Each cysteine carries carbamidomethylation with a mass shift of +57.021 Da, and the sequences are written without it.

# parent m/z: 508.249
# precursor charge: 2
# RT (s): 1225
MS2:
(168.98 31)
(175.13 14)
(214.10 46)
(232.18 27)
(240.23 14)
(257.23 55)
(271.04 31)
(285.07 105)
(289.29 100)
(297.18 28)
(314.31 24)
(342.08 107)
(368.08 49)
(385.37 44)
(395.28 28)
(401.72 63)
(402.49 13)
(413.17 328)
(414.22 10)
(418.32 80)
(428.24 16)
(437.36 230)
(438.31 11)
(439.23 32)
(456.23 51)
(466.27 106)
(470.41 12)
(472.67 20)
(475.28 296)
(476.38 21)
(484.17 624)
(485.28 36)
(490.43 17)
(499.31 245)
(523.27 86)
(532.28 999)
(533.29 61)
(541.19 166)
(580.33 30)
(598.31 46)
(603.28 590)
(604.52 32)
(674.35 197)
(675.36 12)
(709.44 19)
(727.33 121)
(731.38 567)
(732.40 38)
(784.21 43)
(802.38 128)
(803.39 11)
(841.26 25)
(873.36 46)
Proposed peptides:
  RGAPSEENR (highly likely, 95%)
Chemical formula: C39H66N16O16; Monoisotopic mass: 1014.4843 Da; Matched intensity: 27%; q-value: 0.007; Protein: Uncharacterized protein (NPIL_566411, A0A8X6KFA9); Location: 48-56; Taxon: Nephila pilipes; Precursor neutral mass: 1014.483 Da; Order not fixed by the main ion series: R1-G2, P4-E6
Peak assignments: 175.13 (y1 +R) | 289.29 (y2 +N) | 418.32 (y3 +E) | 731.38 (y6 +PSE) | 802.38 (y7 +A) | 401.72 (y7++) | 214.10 (b2 +RG) | 285.07 (b3 +A) | 598.31 (b6 +PSE) | 727.33 (b7 +E) | 580.33 (b6-H2O) | 257.23 (a3) | 499.31 (precursor-H2O++) | 732.40 (y6 iso1) | 803.39 (y7 iso1)

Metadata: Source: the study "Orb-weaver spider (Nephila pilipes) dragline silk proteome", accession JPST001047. The sample derives from Nephila pilipes. Recorded for this sample: material: dragline silk. Peptides were produced with trypsin as the protease. The peptides were measured on LTQ Orbitrap. MS2 resolution: low (0.5 m/z tolerance).